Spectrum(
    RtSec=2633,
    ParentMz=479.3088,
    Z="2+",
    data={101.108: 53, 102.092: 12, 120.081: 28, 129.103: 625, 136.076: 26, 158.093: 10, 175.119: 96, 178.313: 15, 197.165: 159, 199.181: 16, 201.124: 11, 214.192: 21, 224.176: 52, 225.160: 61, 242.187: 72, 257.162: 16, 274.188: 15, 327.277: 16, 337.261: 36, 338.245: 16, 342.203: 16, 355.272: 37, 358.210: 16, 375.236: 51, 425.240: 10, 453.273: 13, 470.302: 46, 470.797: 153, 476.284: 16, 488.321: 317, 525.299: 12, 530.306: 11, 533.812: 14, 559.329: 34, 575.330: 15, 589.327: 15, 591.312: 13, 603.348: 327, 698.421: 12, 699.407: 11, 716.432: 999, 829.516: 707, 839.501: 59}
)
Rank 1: KLLSLEVR, 0.99
Chemical formula: C43H80N12O12
Precursor mass error: +1.2 ppm
Species: Homo sapiens
Neutral mass: 956.603 Da
Explained peaks: 101.11 [a1], 158.09 [y1-NH3], 175.12 [y1], 201.12 [int(LS)], 214.19 [a2], 224.18 [b2-H2O], 225.16 [b2-NH3], 242.19 [b2], 257.16 [y2-NH3], 274.19 [y2], 327.28 [a3], 337.26 [b3-H2O], 338.25 [b3-NH3], 342.20 [int(LEV)], 355.27 [b3], 470.30 [parent-H2O(2+)], 470.80 [parent-NH3(2+)], 603.35 [y5], 698.42 [y6-H2O], 699.41 [y6-NH3], 716.43 [y6], 829.52 [y7]

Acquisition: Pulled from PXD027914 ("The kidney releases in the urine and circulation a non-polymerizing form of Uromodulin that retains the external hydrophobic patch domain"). The sample was prepared from Homo sapiens. Recorded for this sample: method: Orbitrap Fusion Lumos, trypsin digest, EThcD. For digestion, trypsin was used. Fragmentation | HCD.